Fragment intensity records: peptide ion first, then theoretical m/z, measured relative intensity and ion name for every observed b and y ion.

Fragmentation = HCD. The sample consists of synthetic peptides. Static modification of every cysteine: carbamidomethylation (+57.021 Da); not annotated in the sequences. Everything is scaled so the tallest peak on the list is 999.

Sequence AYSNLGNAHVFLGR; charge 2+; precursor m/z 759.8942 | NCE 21
175.1190	201	y1+
232.1404	390	y2+
235.1077	107	b2+
345.2245	172	y3+
492.2929	550	y4+
549.2667	246	b5+
591.3613	328	y5+
599.3280	192	y11++
642.8440	999	y12++
724.3757	291	y13++
728.4202	280	y6+
791.3682	135	b8+
799.4573	243	y7+
913.5002	211	y8+
970.5217	907	y9+
1027.4956	259	b10+
1083.6058	173	y10+
1174.5640	163	b11+
1287.6481	124	b12+

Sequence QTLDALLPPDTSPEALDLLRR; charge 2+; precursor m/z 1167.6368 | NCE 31
175.1190	228	y1+
458.2245	37	b4+
529.2617	99	b5+
557.3882	411	y4+
635.8593	349	y11++
642.3457	164	b6+
755.4298	178	b7+
790.4255	661	y14++
846.9676	124	y15++
856.5363	101	y7+
939.0282	999	y17++
996.5416	87	y18++
1270.7114	339	y11+
1579.8439	172	y14+

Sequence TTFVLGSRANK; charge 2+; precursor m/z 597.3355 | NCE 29
147.1128	41	y1+
203.1026	201	b2+
261.1557	32	y2+
316.6774	3	y6++
350.1711	338	b3+
373.2194	62	y7++
422.7536	85	y8++
431.7427	3	b8++
449.2395	250	b4+
488.2939	30	y4+
496.2878	450	y9++
524.2827	4	b10++
546.8116	109	y10++
562.3235	36	b5+
575.3260	111	y5+
619.3450	4	b6+
632.3475	923	y6+
706.3770	2	b7+
745.4315	999	y7+
844.4999	407	y8+
862.4781	19	b8+
933.5153	24	b9+
991.5684	303	y9+
1047.5582	43	b10+
1092.6160	8	y10+

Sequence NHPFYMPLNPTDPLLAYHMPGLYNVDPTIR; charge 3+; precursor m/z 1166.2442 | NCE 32
175.1190	203	y1+
252.1091	829	b2+
349.1619	48	b3+
486.3035	999	y4+
496.2303	58	b4+
601.3304	26	y5+
622.8353	31	y11++
659.2936	113	b5+
688.3556	28	y12++
714.3243	48	b12++
756.8850	68	y13++
762.8506	25	b13++
790.3341	211	b6+
814.4418	47	y7+
819.3927	36	b14++
873.9352	22	y15++
911.4532	45	b16++
977.5051	54	y8+
992.9849	22	b17++
1000.4709	45	b8+
1035.5457	206	y18++
1061.5144	77	b18++
1093.0592	23	y19++
1114.5139	106	b9+
1127.0347	27	b19++
1143.5830	30	y20++
1147.6106	65	y10+
1192.1094	103	y21++
1244.6633	694	y11+
1249.1309	33	y22++
1354.1992	147	y24++
1375.7039	173	y12+
1419.7195	36	y25++
1427.6412	86	b12+
1501.2512	21	y26++
1506.2146	33	b26++
1512.7628	79	y13+
1574.7854	29	y27++
1623.3118	67	y28++
1675.8260	58	y14+
1746.8632	50	y15+